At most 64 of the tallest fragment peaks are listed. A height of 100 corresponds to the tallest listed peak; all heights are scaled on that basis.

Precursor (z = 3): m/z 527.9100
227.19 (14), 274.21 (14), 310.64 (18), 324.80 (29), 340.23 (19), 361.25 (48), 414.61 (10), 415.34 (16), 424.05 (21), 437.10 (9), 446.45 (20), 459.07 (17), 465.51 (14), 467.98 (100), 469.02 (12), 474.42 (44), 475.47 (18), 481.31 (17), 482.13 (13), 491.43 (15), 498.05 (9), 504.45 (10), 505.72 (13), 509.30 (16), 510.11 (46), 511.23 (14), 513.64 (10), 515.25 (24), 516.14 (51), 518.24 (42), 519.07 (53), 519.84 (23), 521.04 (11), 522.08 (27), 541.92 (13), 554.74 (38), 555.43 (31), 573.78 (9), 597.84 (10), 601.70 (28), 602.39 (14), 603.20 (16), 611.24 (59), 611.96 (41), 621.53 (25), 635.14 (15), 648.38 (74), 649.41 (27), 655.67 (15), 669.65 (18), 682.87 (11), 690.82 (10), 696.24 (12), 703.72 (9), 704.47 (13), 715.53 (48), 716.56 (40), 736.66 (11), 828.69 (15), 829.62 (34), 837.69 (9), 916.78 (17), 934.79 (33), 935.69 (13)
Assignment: ERM(ox)STSSPSELEGR, almost certain, 99%
Modified residues: oxidation on M3
Intensity explained: 18%
Bond coverage: 4 of 13
Source protein: Uncharacterized protein (SELMODRAFT_425631, D8STR0)
Taxon: Selaginella moellendorffii
Neutral mass: 1580.708 Da
Fragment annotation: 611.24 -> b11++, 361.25 -> y3+, 474.42 -> y4+, 554.74 -> b10++, 621.53 -> b5+, 475.47 -> y4+ M+1, 481.31 -> y9++ or b9-H2O++, 415.34 -> b3-H2O+, 704.47 -> b13++

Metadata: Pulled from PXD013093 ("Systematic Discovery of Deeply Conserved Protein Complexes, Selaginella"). Species sampled: Selaginella moellendorffii. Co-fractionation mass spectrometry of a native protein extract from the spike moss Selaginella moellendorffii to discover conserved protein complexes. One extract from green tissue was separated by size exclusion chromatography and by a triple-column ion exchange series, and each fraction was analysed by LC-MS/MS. Experimental condition: run type: fraction series; material: green tissue; extract: native protein extract, size exclusion chromatography; fraction: SEC fraction 03. Proteins were subjected to digestion with trypsin. The peptides were measured on Orbitrap Fusion Lumos. The fragment scans are low resolution (about ±0.5 m/z).